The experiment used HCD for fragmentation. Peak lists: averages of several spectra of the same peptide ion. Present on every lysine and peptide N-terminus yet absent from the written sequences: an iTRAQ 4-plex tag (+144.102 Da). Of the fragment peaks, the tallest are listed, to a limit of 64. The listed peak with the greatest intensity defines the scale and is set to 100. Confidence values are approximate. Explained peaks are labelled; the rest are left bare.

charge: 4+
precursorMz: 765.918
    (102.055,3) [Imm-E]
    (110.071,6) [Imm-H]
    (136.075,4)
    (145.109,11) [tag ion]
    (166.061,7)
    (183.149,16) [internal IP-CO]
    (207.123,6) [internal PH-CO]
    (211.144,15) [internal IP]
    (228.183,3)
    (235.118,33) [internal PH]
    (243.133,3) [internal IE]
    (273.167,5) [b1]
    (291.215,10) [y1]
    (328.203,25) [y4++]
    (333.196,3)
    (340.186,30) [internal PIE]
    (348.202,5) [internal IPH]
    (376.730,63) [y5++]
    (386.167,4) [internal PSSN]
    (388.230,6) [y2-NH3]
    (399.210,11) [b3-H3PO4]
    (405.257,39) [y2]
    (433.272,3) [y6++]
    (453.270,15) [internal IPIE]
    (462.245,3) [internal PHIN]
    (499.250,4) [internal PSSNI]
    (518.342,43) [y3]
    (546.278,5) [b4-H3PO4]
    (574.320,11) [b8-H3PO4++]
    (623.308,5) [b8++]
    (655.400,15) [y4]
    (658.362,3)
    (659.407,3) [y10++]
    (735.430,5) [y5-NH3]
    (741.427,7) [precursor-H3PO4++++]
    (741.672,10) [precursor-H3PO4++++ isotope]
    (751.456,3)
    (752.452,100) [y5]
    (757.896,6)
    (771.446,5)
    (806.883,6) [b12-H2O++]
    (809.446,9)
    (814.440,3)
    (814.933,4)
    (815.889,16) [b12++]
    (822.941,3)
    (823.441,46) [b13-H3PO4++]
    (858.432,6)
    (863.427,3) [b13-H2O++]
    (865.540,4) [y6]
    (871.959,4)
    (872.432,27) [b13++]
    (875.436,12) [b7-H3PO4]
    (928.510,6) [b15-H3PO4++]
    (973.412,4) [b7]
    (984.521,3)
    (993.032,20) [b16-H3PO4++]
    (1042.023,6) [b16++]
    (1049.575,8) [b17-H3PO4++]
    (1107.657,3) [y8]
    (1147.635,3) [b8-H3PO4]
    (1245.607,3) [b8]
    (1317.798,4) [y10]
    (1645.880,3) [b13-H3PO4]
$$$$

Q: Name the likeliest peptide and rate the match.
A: QGS[Phospho]FTIDKPSSNIPIELIPHINK
P(correct): 0.90
Not ruled out: QGSFT[Phospho]IDKPSSNIPIELIPHINK - 0.05

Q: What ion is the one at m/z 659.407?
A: The ion y10++ gives the peak at m/z 659.407; it corresponds to the last 10 residues (PIELIPHINK), charge 2+.

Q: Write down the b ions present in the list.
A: b1, b7, b8, b12, b13 and b16.